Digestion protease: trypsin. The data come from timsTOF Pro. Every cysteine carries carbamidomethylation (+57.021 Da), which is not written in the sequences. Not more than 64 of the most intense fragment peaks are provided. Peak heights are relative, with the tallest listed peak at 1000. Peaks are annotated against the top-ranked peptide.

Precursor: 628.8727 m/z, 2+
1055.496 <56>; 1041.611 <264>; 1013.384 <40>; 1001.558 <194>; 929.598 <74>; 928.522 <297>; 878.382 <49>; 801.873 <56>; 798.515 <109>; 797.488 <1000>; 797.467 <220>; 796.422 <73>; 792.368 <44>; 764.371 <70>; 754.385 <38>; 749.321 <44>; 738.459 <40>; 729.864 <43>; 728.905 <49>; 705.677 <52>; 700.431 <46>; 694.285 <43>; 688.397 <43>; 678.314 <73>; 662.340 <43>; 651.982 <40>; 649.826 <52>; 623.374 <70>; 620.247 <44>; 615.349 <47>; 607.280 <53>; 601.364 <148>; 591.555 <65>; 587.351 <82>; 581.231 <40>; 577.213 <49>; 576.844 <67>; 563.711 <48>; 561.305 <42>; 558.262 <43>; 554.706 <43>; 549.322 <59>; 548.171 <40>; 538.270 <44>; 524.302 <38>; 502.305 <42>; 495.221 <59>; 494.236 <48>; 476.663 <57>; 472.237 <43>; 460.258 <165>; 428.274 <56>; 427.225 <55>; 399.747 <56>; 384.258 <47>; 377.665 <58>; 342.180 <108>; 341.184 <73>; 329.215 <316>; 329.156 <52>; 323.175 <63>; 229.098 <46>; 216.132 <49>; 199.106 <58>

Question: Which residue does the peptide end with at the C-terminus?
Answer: The residue is arginine (R).

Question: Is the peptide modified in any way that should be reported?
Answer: No, none to report.

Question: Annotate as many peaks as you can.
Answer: {"587.351": "y5", "700.431": "y6 +I", "797.488": "y7 +P", "928.522": "y8 +M", "1041.611": "y9 +L", "216.132": "b2 +SK", "329.215": "b3 +L", "460.258": "b4 +M", "576.844": "y10-NH3++", "199.106": "b2-NH3", "229.098": "internal MP", "342.180": "internal LMP", "524.302": "internal PILEA", "623.374": "internal PILEAV"}

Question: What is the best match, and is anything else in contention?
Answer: SKLMPILEAVR
Est. probability: 99%